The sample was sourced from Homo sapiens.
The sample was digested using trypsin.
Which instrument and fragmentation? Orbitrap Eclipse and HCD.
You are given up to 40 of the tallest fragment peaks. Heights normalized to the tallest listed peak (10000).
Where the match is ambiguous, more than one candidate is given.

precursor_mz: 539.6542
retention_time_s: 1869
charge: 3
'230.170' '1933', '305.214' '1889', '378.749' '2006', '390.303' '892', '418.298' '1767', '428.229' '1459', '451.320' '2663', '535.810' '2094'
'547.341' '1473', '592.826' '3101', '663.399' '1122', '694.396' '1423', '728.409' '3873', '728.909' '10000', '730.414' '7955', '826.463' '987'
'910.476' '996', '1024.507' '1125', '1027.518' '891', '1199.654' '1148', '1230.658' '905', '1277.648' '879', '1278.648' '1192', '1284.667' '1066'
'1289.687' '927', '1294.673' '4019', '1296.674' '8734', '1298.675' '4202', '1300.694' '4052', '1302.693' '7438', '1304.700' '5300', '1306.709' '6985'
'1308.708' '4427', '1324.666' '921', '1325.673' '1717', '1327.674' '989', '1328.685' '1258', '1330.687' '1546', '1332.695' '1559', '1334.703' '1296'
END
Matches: no reliable match
Precursor neutral mass: 1615.941 Da